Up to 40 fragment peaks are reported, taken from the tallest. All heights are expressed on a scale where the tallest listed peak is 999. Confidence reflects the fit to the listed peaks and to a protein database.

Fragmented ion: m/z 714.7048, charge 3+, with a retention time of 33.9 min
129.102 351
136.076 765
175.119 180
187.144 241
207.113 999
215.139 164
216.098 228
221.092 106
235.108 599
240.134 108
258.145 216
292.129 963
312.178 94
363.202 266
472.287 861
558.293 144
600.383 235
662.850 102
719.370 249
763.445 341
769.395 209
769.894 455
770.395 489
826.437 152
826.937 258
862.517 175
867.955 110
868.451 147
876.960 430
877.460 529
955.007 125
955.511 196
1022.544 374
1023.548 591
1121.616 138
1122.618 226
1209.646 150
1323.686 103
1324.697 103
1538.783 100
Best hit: AYGVTLTNNSVC(+57.02)VYKPTVR
Match probability: 0.99
PTMs: carbamidomethylation on C12; Elemental formula: C94H152N26O29S; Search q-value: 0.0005; Observed mass: 2141.093 Da; Stretches of unproven order: A1-Y2, V4-L6, T7-S10, P16-V18
Marked peaks:
129.102 351 unknown
136.076 765 imm. Y
175.119 180 y1
187.144 241 int TL-CO
207.113 999 a2
215.139 164 int TL
216.098 228 int TN
221.092 106 int YG
235.108 599 b2
240.134 108 int GVT-H2O
258.145 216 int GVT
292.129 963 b3
312.178 94 unknown
363.202 266 unknown
472.287 861 y4
558.293 144 unknown
600.383 235 y5
662.850 102 unknown
719.370 249 unknown
763.445 341 y6
769.395 209 y13²⁺
769.894 455 unknown
770.395 489 unknown
826.437 152 unknown
826.937 258 unknown
862.517 175 y7
867.955 110 unknown
868.451 147 unknown
876.960 430 unknown
877.460 529 unknown
955.007 125 unknown
955.511 196 unknown
1022.544 374 y8
1023.548 591 unknown
1121.616 138 y9
1122.618 226 unknown
1209.646 150 unknown
1323.686 103 unknown
1324.697 103 unknown
1538.783 100 unknown

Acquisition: The peptides result from digestion with trypsin. Note that the instrument was Orbitrap Fusion.